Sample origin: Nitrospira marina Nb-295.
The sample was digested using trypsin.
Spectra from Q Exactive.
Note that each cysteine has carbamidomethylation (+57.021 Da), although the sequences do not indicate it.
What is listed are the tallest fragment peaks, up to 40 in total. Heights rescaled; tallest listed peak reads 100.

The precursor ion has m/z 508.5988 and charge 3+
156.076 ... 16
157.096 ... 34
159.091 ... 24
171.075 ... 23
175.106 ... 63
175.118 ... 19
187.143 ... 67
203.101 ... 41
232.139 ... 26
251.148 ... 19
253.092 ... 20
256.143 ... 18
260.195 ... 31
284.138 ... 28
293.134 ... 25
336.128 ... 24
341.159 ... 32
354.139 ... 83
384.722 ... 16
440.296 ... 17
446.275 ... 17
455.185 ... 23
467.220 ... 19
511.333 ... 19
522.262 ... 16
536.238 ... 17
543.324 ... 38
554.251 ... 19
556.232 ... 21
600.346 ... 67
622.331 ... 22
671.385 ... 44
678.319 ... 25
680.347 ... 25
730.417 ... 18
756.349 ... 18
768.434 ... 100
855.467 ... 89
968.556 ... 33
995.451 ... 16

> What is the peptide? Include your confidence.
TTTDHISPAGPWLK
Match confidence: confident, 99%
Runners-up: n/a

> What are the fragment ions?
159.091 = immonium W; 175.106 = a2; 203.101 = b2; 251.148 = HI internal; 253.092 = DH internal; 256.143 = PW-CO internal; 260.195 = y2; 284.138 = PW internal; 336.128 = TDH-H2O internal; 341.159 = GPW internal; 354.139 = TDH internal; 384.722 = y7^2+; 446.275 = y3; 455.185 = TTDH internal; 467.220 = TDHI internal; 543.324 = y4; 556.232 = b5; 600.346 = y5; 622.331 = PAGPWL internal; 671.385 = y6; 756.349 = b7; 768.434 = y7; 855.467 = y8; 968.556 = y9

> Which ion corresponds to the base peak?
m/z 768.434 is due to y7, that is, the last 7 residues (PAGPWLK), charge 1+.

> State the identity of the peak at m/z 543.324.
The ion y4 accounts for m/z 543.324: the last 4 residues (PWLK), charge 1+.